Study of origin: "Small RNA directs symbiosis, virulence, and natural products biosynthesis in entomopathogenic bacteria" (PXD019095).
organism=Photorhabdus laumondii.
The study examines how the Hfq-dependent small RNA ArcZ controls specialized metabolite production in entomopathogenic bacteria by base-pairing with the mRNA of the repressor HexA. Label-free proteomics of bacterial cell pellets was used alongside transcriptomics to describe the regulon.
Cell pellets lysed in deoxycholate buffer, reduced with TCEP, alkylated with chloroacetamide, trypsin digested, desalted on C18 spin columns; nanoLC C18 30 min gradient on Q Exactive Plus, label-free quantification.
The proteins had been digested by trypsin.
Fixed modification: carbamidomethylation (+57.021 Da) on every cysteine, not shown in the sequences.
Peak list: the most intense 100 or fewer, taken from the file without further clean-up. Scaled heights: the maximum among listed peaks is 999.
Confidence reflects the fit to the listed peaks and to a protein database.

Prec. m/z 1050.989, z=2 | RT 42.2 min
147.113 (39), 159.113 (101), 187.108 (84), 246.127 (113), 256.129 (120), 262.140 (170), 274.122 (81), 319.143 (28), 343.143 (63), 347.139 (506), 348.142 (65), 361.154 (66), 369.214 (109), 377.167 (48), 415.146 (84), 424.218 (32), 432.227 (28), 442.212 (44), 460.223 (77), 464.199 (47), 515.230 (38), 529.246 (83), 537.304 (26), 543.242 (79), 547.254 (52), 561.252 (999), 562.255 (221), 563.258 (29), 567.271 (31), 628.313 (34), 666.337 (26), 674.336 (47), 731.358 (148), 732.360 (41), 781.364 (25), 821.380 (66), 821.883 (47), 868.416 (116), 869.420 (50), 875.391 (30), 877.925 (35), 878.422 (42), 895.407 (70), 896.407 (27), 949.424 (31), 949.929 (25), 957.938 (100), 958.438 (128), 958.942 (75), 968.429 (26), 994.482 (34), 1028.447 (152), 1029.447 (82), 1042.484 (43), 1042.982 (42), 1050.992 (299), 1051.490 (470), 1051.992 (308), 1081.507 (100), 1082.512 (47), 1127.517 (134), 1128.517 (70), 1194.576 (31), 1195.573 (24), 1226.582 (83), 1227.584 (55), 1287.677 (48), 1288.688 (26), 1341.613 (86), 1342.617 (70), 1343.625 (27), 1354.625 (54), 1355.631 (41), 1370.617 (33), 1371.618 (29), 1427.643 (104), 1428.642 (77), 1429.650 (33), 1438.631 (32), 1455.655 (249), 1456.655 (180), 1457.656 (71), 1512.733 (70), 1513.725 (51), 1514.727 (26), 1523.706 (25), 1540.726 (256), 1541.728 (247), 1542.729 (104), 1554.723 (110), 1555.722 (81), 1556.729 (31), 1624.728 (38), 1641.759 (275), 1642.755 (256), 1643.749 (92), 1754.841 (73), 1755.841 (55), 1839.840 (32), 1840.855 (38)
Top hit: SVCISVNDVVCHGIPSDDK, probability 0.99
Chemical formula: C86H141N25O32S2
Intensity explained: 90%
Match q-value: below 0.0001
Protein match: Methionine aminopeptidase (map, A0A6L9JJZ3)
Position in protein: 68-86
Assignments:
147.113 y1
159.113 a2
187.108 b2
246.127 CI-CO internal
262.140 y2
274.122 CI internal
319.143 a3
343.143 CIS-H2O internal
347.139 b3
348.142 b3 13C
361.154 CIS internal
377.167 y3
415.146 PSDD internal
432.227 a4
442.212 b4-H2O
460.223 b4
464.199 y4
529.246 b5-H2O
543.242 y5-H2O
547.254 b5
561.252 y5
562.255 y5 13C
563.258 y5 13C2
628.313 b6-H2O
674.336 y6
731.358 y7
732.360 y7 13C
821.380 y15 2+
821.883 y15 2+ 13C
868.416 y8
869.420 y8 13C
875.391 b8
877.925 y16 2+
878.422 y16 2+ 13C
949.424 y17-NH3 2+
949.929 y17-NH3 2+ 13C
957.938 y17 2+
958.438 y17 2+ 13C
958.942 y17 2+ 13C2
1028.447 y9
1029.447 y9 13C
1042.484 parent-NH3 2+
1042.982 parent-NH3 2+ 13C
1050.992 parent 2+
1051.490 parent 2+ 13C
1051.992 parent 2+ 13C2
1127.517 y10
1128.517 y10 13C
1226.582 y11
1227.584 y11 13C
1341.613 y12
1342.617 a12
1343.625 a12 13C
1370.617 b12
1371.618 b12 13C
1427.643 b13
1428.642 b13 13C
1429.650 b13 13C2
1438.631 y13-NH3
1455.655 y13
1456.655 y13 13C
1457.656 y13 13C2
1512.733 a14
1513.725 a14 13C
1514.727 a14 13C2
1523.706 b14-NH3
1540.726 b14
1541.728 b14 13C
1542.729 b14 13C2
1554.723 y14
1555.722 y14 13C
1556.729 y14 13C2
1624.728 y15-NH3
1641.759 y15
1642.755 y15 13C
1643.749 y15 13C2
1754.841 y16
1755.841 y16 13C
1839.840 b17
1840.855 b17 13C